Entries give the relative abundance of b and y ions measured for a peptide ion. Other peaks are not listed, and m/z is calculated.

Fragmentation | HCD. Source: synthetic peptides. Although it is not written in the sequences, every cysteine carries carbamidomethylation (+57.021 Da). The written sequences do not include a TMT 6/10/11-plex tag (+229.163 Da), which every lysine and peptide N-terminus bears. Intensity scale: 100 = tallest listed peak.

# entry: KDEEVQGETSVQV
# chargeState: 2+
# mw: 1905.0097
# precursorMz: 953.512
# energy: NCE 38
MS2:
118.086, 3 "y1"
246.145, 15 "y2"
345.213, 3 "y3"
587.428, 13 "b1"
594.337, 71 "b6 2+"
622.848, 46 "b7 2+"
687.369, 100 "b8 2+"
702.455, 27 "b2"
737.893, 43 "b9 2+"
781.409, 28 "b10 2+"
830.943, 3 "b11 2+"
831.498, 9 "b3"
894.973, 3 "b12 2+"
960.540, 31 "b4"
1059.609, 21 "b5"
1187.667, 14 "b6"
1244.689, 7 "b7"
1373.731, 10 "b8"
1474.779, 2 "b9"
1561.811, 2 "b10"
$$$$

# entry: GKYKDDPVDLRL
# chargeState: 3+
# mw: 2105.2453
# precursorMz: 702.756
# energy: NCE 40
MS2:
132.102, 2 "y1"
287.192, 1 "b1"
288.203, 75 "y2"
401.287, 100 "y3"
516.314, 2 "y4"
582.889, 2 "b4 2+"
640.403, 18 "b5 2+"
644.450, 4 "b2"
650.377, 2 "y9 2+"
697.916, 64 "b6 2+"
712.435, 46 "y6"
746.442, 1 "b7 2+"
795.977, 2 "b8 2+"
807.513, 2 "b3"
827.462, 4 "y7"
853.490, 20 "b9 2+"
910.032, 2 "b10 2+"
$$$$

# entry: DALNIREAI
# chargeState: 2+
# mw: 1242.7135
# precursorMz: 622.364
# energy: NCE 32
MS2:
132.102, 21 "y1"
203.139, 27 "y2"
332.182, 3 "y3"
345.197, 97 "b1"
416.234, 33 "b2"
456.777, 88 "b6 2+"
488.283, 12 "y4"
521.298, 55 "b7 2+"
529.318, 48 "b3"
556.817, 52 "b8 2+"
601.367, 18 "y5"
643.361, 100 "b4"
715.410, 12 "y6"
756.445, 30 "b5"
828.494, 9 "y7"
899.531, 55 "y8"
$$$$

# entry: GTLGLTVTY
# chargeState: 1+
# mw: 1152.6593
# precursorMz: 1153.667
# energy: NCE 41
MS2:
182.081, 2 "y1"
283.129, 2 "y2"
287.192, 25 "b1"
388.239, 56 "b2"
501.323, 38 "b3"
558.345, 100 "b4"
671.429, 34 "b5"
772.477, 13 "b6"
871.545, 1 "b7"
$$$$